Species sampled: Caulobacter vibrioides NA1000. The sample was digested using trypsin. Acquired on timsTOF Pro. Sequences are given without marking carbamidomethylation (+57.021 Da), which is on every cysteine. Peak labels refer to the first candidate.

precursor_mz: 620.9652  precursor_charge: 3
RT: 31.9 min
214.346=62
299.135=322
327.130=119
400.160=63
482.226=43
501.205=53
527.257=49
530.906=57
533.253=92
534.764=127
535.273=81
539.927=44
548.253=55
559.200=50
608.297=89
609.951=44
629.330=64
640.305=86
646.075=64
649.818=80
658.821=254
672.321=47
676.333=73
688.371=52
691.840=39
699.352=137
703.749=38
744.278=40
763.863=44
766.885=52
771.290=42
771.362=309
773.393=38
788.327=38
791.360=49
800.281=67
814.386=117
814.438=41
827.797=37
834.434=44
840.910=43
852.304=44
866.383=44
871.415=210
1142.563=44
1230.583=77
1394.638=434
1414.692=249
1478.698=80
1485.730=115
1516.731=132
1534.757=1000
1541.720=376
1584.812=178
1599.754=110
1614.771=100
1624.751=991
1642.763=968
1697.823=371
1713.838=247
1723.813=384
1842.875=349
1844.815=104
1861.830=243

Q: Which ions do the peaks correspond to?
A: {"y(13)": 1534.757, "y(14) +Y": 1697.823, "b(2) +YY": 327.130, "b(9)": 1142.563, "b(10)++ +H": 640.305, "b(11) +D": 1394.638, "b(12) +F": 1541.720, "b(12)++": 771.362, "b(13) +T": 1642.763, "b(14)++ +V": 871.415, "y(13)-H2O": 1516.731, "y(14)-NH3++": 840.910, "b(13)-H2O": 1624.751, "b(14)-H2O": 1723.813, "a(2)": 299.135, "a(13)": 1614.771, "int. HDF": 400.160, "int. HDFT": 501.205}

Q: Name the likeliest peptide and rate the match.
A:
  YYSTRPFVQHDFTVT	90%